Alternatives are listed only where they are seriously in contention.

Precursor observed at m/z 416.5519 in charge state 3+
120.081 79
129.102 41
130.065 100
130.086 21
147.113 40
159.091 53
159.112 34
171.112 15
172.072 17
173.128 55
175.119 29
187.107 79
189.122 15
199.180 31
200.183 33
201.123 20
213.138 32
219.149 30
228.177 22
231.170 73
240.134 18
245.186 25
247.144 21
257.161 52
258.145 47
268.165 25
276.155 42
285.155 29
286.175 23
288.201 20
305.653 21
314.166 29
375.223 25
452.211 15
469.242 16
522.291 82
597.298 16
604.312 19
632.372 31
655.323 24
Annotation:
y1: 147.113
y2: 276.155
y3: 375.223
y4: 522.291
b4: 469.242
b5: 655.323
y1-H2O: 129.102
y1-NH3: 130.086
y2-H2O: 258.145
b4-NH3: 452.211
F immonium: 120.081
W immonium: 159.091
Interpretation: KPENWAFVEK
Confidence: 99%
Theoretical neutral mass: 1246.6346 Da; Precursor error: -0.6 ppm; Matched intensity: 35%; Bond coverage: 6 of 9; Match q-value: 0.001; Source protein: Adenosine kinase (ADK, O49923); Species: Physcomitrium patens; Neutral mass: 1246.634 Da

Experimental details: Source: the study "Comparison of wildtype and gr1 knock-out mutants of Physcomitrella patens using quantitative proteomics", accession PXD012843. The sample was obtained from Physcomitrium patens. Conditions of this sample: material: protonema; treatment: low light; mixed genotypes: wild type background (plastid roGFP2 sensor line) and gr1 knockout. Enzyme used for proteolysis: trypsin. Spectra were recorded on Q Exactive using HCD fragmentation.